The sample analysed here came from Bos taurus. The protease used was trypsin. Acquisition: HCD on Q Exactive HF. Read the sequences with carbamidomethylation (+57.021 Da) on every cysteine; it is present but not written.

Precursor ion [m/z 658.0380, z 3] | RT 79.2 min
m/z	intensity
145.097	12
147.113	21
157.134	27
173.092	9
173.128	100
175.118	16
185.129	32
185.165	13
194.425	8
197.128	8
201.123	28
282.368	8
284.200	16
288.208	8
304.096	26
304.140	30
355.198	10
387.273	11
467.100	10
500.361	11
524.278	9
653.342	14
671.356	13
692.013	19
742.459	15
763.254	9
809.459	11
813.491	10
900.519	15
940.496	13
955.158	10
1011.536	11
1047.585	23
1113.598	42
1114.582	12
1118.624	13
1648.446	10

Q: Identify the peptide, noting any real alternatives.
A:
1. ALVTLGNNAAFSANQIVIR 99%

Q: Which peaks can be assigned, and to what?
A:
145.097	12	?
147.113	21	?
157.134	27	a(2)
173.092	9	?
173.128	100	?
175.118	16	y(1)
185.129	32	b(2)
185.165	13	?
194.425	8	?
197.128	8	?
201.123	28	?
282.368	8	?
284.200	16	b(3)
288.208	8	y(2)
304.096	26	?
304.140	30	?
355.198	10	?
387.273	11	y(3)
467.100	10	?
500.361	11	y(4)
524.278	9	?
653.342	14	?
671.356	13	?
692.013	19	?
742.459	15	y(6)
763.254	9	?
809.459	11	?
813.491	10	y(7)
900.519	15	y(8)
940.496	13	?
955.158	10	?
1011.536	11	?
1047.585	23	y(9)
1113.598	42	?
1114.582	12	?
1118.624	13	y(10)
1648.446	10	?